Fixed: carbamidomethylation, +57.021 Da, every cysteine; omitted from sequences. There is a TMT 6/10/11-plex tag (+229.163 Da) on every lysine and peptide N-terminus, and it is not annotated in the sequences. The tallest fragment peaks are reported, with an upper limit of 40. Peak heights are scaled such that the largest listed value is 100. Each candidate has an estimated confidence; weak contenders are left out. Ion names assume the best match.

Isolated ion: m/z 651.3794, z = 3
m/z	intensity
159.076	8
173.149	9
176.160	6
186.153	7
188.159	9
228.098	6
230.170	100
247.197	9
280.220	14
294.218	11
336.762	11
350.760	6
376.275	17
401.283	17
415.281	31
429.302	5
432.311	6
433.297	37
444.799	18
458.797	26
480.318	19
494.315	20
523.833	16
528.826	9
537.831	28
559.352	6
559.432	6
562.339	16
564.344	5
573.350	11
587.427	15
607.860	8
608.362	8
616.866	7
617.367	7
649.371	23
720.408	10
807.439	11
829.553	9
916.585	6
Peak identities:
mz,ion
159.076,int SA
230.170,intact tag
294.218,b1++
350.760,b2++
376.275,y1
415.281,b3++
433.297,y2
458.797,b4++
494.315,b5++
528.826,b6-H2O++
537.831,b6++
559.432,a1
562.339,y3
564.344,b7-H2O++
573.350,b7++
587.427,b1
607.860,b8-H2O++
608.362,b8-H2O++ isotope
616.866,b8++
617.367,b8++ isotope
649.371,y4
720.408,y5
807.439,y6
829.553,b3
916.585,b4
Best candidate: KLESASASASEGK
Probability: 99%
Close rivals: none in contention
Modified residues: only the fixed ones; Calculated monoisotopic mass: 1951.1195 Da; Mass error: -1.6 ppm; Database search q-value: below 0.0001; Protein: Caskin-1 (Caskin1, Q6P9K8)

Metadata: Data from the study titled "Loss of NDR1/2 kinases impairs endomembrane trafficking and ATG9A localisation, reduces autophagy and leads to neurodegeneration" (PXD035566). Sample source (organism): Mus musculus. Digested with trypsin. Instrument: Orbitrap Eclipse (fragmentation by HCD).